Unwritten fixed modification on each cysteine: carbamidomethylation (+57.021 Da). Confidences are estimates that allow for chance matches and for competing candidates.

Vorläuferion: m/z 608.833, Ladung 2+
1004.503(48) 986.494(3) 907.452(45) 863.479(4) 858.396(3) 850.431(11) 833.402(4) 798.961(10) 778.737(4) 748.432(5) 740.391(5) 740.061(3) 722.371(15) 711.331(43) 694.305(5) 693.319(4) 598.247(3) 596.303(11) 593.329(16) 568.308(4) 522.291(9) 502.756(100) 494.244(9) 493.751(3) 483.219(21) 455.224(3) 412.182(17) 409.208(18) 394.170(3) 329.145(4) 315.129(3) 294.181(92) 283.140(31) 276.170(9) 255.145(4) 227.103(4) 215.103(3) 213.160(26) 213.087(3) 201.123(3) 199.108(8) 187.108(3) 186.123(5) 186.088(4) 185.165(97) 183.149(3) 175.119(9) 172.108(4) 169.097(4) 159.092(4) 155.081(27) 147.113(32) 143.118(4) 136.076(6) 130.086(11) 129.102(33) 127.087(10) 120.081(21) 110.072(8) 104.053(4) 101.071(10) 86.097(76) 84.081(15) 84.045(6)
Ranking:
#1 LVPGQEAIDFK (confidence 99%)
PTMs: none; Chemical formula: C56H89N13O17; Calculated mass: 1215.6499 Da; Intensity explained: 82%; Bond coverage: 9 of 10; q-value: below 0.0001; Protein: Transcriptional regulator MrpC (mrpC, Q1D244); Measured neutral mass: 1215.651 Da; Residues the ladder does not order: L1-V2
Annotated peaks:
84.045 immonium E-H2O
84.081 immonium K-NH3
86.097 immonium L/I
101.071 immonium Q
120.081 immonium F
127.087 int. PG-CO
129.102 y1-H2O
130.086 y1-NH3
147.113 y1
155.081 int. PG
185.165 a2
186.088 int. GQ
213.160 b2
276.170 y2-H2O
283.140 int. PGQ
294.181 y2
315.129 int. GQE
329.145 int. QEA
409.208 y3
412.182 int. PGQE
483.219 int. PGQEA
493.751 y9-H2O(2+)
494.244 y9-NH3(2+)
502.756 y9(2+)
522.291 y4
593.329 y5
596.303 int. PGQEAI
722.371 y6
833.402 y7-NH3
850.431 y7
907.452 y8
986.494 y9-H2O
1004.503 y9

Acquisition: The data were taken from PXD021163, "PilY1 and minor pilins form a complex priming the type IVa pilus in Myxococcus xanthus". organism=Myxococcus xanthus DK 1622. Sample conditions: strain: DK1622 derivative. Cleaved with trypsin. Instrument for these spectra: Q Exactive.